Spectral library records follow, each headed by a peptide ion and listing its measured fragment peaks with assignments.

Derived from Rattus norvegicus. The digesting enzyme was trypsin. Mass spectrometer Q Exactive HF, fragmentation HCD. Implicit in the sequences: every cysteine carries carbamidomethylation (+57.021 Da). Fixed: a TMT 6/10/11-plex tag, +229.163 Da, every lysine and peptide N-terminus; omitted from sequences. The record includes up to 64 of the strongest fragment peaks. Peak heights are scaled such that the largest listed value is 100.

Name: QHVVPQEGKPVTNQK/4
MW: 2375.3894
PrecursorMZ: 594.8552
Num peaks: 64
101.072 7 immonium Q
110.072 23 immonium H
115.087 6
175.119 13
211.107 14
216.729 13
216.766 12
217.280 12
217.301 11
226.120 16 PQ internal
230.171 28 tag ion
234.152 6
239.104 10
248.150 23 b(2) 2+
248.183 11
283.687 8
297.682 37 b(3) 2+
347.217 12 b(4) 2+
355.072 8
355.163 8 PQE internal
356.073 10
357.071 6
358.231 9 b(1)
359.170 6
373.173 6
376.276 39 y(1)
382.710 9
385.224 17
430.682 20
439.691 6
448.240 21
488.197 28
495.288 64 b(2)
504.338 7 y(2)
507.293 5
516.705 21
530.351 100
539.344 22
550.324 6
552.248 7
556.329 8
562.000 38 y(11) 3+
563.325 13
585.819 6
589.618 8
604.319 6
608.280 10
618.386 7 y(3)
623.271 8
653.383 29
665.421 17 y(8) 2+
667.358 7
693.425 51 b(4)
719.426 15 y(4)
729.938 24 y(9) 2+
764.410 12
769.444 9 PQEGK internal
793.971 15 y(10) 2+
809.477 21
821.426 19
842.013 6
842.496 62 y(11) 2+
915.548 19 y(6)
924.495 12
Confidence: confident, 99%

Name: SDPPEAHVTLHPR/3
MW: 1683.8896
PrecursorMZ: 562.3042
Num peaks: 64
110.072 92 immonium H
110.081 3
112.088 4 immonium R-NH3
115.086 5
136.076 3
158.093 3 y(1)-NH3
175.119 27 y(1)
181.109 4 AH-CO internal
209.103 7 AH internal
209.141 6 HV-CO internal
217.008 17
217.035 8
230.171 21 tag ion
237.135 3 HV internal
248.181 9
255.146 6 y(2)-NH3
272.171 12 y(2)
288.203 7
304.301 5
360.245 4
367.232 4
376.278 12
409.230 8 y(3)
430.248 10 y(7) 2+
432.162 4
432.230 100 b(2)
433.296 4
444.304 4
446.800 4
461.331 7
465.769 5 y(8) 2+
468.243 6
473.258 4
482.239 11 b(7) 2+
500.285 3
512.800 5
522.319 9 y(4)
529.277 10 b(3)
529.845 4
530.342 8
531.783 4 b(8) 2+
532.263 4
536.305 4
541.283 6
541.958 4
545.298 7
553.322 4
573.290 3 b(9)-H2O 2+
578.816 7 y(10) 2+
623.363 48 y(5)
627.342 28 y(11) 2+
683.378 4
698.380 3
722.433 37 y(6)
727.391 3
754.357 3
755.381 21 b(5)
784.424 4
798.422 5 a(6)
826.414 33 b(6)
859.495 9 y(7)
930.529 5 y(8)
1059.563 4 y(9)
1156.634 3 y(10)
Confidence: confident, 99%

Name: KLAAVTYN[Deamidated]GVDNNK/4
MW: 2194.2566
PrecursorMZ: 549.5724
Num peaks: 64
101.072 7
102.056 15
104.053 7
110.072 19
120.081 33
136.076 60 immonium Y
175.119 17
182.082 11
217.044 13
217.071 23
230.171 90 tag ion
241.083 9
248.180 14
257.171 7
259.094 13
301.209 7
304.292 7
315.262 13
343.254 27
376.154 9
376.276 100 y(1)
404.145 15
409.220 8
421.802 13 b(4) 2+
422.159 8
422.298 7
463.306 17
471.333 28 b(5) 2+
489.362 18
490.319 20 y(2)
499.849 7
505.319 15
512.854 9 b(6)-H2O 2+
513.342 15 b(6)-NH3 2+
518.336 9
521.856 52 b(6) 2+
534.561 8
534.813 11
551.321 10
564.356 38
582.332 7
604.370 15
607.366 9
612.406 7
621.351 8
660.901 27 b(8) 2+
677.441 14
687.423 9
689.411 50 b(9) 2+
692.384 15
702.366 16 y(4)-NH3
719.389 16 y(4)
720.405 8
754.437 8
755.431 18
757.426 12
758.458 8
804.382 12
816.467 8
868.523 11
939.554 12
940.554 25
941.554 25
942.546 33
Confidence: probable, 95%

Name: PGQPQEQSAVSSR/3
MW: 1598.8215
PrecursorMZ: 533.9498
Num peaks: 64
101.072 6 immonium Q
115.087 9
158.093 5 y(1)-NH3
175.119 11 y(1)
216.098 3
217.025 7
217.061 3
218.176 5
218.198 7
218.221 2
226.119 9
229.651 3
230.171 6 tag ion
304.301 3
316.219 5
342.185 2
344.214 23
345.224 14
349.184 5 y(3)
355.161 2 PQE internal
376.700 3
384.244 4 b(2)
401.274 4
429.305 4
438.733 3
448.252 5 y(4)
456.770 3
457.277 3
458.294 7
460.251 4
460.741 5
469.782 5
470.283 69
484.310 7 a(3)
488.772 3
493.277 3
495.274 3 b(3)-NH3
501.781 3
502.282 100
512.304 36 b(3)
519.288 6 y(5)
526.769 3
531.291 7
569.326 15
606.325 8 y(6)
607.321 3
618.321 18
683.368 7
717.357 3 y(7)-NH3
728.370 3
729.354 6
734.384 7 y(7)
737.416 3 b(5)
746.382 7
758.403 3
770.401 2
783.446 2
833.413 8
846.419 2
857.432 3
863.421 8 y(8)
866.452 2 b(6)
920.440 3
1034.494 2
Confidence: confident, 99%